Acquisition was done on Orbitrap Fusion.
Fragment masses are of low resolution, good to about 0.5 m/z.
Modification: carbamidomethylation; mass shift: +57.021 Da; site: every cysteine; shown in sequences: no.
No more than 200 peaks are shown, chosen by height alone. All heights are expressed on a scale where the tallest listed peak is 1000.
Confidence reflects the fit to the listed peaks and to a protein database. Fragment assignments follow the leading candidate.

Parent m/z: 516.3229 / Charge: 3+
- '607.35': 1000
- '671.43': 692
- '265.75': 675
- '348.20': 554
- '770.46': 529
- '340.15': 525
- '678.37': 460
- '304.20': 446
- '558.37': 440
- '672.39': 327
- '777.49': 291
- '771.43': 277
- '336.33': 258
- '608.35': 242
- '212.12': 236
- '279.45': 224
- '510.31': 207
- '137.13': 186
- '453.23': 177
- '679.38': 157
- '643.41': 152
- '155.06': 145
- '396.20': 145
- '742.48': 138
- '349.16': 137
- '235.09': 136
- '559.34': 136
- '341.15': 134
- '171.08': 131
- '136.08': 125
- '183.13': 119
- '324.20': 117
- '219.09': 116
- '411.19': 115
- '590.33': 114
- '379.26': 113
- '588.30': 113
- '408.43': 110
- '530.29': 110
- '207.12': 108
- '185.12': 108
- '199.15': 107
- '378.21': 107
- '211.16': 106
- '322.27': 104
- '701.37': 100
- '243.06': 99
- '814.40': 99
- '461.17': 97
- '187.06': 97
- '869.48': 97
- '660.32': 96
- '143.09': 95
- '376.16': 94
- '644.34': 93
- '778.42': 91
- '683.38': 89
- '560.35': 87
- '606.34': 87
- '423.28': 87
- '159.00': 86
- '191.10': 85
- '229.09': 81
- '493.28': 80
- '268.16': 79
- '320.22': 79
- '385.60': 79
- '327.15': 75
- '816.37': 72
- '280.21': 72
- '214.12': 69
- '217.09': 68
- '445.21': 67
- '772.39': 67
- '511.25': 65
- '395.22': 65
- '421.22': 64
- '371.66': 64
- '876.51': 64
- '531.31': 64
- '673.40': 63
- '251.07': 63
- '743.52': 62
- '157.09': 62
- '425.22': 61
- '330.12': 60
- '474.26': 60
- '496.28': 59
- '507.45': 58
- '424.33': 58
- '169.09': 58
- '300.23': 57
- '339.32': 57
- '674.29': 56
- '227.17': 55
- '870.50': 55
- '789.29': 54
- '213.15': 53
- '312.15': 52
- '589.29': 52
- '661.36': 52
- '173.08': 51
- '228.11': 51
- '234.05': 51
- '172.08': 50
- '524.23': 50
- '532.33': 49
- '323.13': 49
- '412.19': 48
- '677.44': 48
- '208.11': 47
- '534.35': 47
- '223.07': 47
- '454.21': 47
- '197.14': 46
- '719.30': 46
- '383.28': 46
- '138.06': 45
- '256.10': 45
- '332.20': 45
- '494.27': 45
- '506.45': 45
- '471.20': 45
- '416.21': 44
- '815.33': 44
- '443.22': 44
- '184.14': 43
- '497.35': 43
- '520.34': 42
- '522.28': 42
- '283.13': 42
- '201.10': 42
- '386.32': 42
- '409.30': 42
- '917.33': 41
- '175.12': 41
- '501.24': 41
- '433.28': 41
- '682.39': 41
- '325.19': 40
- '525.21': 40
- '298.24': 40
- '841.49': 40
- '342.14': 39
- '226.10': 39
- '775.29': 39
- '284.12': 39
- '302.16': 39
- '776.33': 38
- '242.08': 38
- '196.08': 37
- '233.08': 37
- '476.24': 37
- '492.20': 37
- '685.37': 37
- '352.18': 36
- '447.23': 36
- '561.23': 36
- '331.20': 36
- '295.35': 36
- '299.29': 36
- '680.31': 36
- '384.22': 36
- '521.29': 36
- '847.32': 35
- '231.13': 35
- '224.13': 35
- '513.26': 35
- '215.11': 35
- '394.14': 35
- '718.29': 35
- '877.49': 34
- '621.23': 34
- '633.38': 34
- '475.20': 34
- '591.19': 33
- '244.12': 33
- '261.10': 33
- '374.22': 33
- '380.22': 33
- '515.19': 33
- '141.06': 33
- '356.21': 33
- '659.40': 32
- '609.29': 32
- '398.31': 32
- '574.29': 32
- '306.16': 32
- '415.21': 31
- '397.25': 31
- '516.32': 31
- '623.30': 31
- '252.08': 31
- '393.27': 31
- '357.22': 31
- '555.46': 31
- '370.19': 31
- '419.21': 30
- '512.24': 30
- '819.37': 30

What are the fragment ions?
155.06 = y_1 +K[Label:13C(6)15N(2)], 268.16 = y_2 +L, 396.20 = y_3 +Q, 510.31 = y_4 +N, 607.35 = y_5 +P, 304.20 = y_5++, 678.37 = y_6 +A, 340.15 = y_6++, 777.49 = y_7 +V, 876.51 = y_8 +V, 211.16 = b_2 +PL, 348.20 = b_3 +H, 445.21 = b_4 +P, 558.37 = b_5 +L, 671.43 = b_6 +L, 336.33 = b_6++, 770.46 = b_7 +V, 869.48 = b_8 +V, 137.13 = y_1-H2O, 378.21 = y_3-H2O, 379.26 = y_3-NH3, 590.33 = y_5-NH3, 183.13 = a_2, 530.29 = a_5, 643.41 = a_6, 380.22 = y_3-NH3 13C, 397.25 = y_3 13C, 511.25 = y_4 13C, 559.34 = b_5 13C, 591.19 = y_5-NH3 13C, 608.35 = y_5 13C, 672.39 = b_6 13C, 679.38 = y_6 13C, 771.43 = b_7 13C, 778.42 = y_7 13C, 870.50 = b_8 13C, 877.49 = y_8 13C

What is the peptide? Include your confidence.
PLHPLLVVAPNQLK[Label:13C(6)15N(2)]
Conf.: confident
Lower-ranked matches: none in contention

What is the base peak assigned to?
The m/z 607.35 peak is y_5, meaning the last 5 residues (PNQLK), charge 1+.